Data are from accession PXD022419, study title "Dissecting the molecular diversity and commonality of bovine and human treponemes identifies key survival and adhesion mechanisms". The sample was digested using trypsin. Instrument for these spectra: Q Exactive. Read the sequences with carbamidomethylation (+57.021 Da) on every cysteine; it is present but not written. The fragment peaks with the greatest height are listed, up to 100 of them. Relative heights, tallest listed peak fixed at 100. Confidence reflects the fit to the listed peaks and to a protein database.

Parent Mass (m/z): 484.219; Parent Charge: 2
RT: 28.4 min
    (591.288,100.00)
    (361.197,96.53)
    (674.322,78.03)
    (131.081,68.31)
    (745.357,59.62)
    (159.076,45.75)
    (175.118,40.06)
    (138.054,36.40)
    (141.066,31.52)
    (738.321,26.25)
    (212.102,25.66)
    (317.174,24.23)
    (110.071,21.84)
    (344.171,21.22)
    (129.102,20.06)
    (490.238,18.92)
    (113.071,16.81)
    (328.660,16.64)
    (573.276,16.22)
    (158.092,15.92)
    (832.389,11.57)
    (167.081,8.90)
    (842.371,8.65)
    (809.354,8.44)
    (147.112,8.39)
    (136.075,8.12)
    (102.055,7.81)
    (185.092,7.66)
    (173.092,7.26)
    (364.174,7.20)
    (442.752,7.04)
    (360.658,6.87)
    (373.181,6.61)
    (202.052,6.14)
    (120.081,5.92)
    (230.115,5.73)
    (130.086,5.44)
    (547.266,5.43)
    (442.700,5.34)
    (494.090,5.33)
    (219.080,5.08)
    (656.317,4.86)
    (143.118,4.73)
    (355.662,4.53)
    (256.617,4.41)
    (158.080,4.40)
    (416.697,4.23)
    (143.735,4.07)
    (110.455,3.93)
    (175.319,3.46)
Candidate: ASAM(ox)TEWR
Confidence: 0.99
Mods: oxidation on M4
Monoisotopic mass: 966.4229 Da
Explained intensity: 71%
Residues the ladder does not order: A1-S2
Fragment assignments:
immonium E 102.055
a2 131.081
b2-H2O 141.066
y1-NH3 158.092
b2 159.076
y1 175.118
b3-H2O 212.102
internal AM(ox) 219.080
b3 230.115
y2-NH3 344.171
y5-H2O++ 360.658
y2 361.197
y3 490.238
y4-H2O 573.276
y4 591.288
y5-CH4SO 674.322
y5 738.321
y6-CH4SO 745.357
y6 809.354
y7-CH4SO 832.389